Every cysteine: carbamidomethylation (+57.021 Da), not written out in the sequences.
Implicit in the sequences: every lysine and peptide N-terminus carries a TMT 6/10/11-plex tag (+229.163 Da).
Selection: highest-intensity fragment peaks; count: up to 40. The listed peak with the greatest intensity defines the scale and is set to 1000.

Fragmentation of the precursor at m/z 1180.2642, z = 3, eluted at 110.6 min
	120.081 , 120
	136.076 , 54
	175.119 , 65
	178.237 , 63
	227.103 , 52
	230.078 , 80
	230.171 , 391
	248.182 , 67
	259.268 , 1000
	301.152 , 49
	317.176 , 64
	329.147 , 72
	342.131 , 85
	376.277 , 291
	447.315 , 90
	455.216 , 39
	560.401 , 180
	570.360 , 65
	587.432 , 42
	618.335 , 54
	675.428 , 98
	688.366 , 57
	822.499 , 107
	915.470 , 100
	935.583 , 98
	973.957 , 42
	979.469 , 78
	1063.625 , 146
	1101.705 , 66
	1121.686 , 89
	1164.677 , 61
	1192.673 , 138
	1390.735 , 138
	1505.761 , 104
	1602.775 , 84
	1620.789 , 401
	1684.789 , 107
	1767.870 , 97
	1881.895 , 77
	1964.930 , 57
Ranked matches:
1. KAFEEEM(+15.99)DDDFN(+0.98)TAN(+0.98)AISVLFDLAK (55%)
2. KAFEEEM(+15.99)DDDFN(+0.98)TANAISVLFDLAK at M+1 (35%)
3. KAFEEEM(+15.99)DDDFNTAN(+0.98)AISVLFDLAK at M+1 (5%)
Either deamidation, or the instrument picked a heavier isotope.
Protein: Cysteine--tRNA ligase (cysS, Q06752)
Peak assignments (top candidate): 376.28 y1, 447.32 y2, 560.40 y3, 675.43 y4, 822.50 y5, 935.58 y6, 1121.69 y8, 587.43 b1, 1063.63 b5, 1192.67 b6, 1684.79 b10, 1390.74 b8-64, 1505.76 b9-64, 1620.79 b10-64, 1767.87 b11-64, 1164.68 a6, 120.08 imm. F, 230.17 intact tag

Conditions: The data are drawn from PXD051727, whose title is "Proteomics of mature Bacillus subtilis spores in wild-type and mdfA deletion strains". The sample under study is from Bacillus subtilis PY79. Sample details: strain: PY79; material: mature spores; extract: high pH reversed-phase peptide fraction; fraction: 4. Digestion protease: trypsin. For these measurements the instrument was Orbitrap Fusion.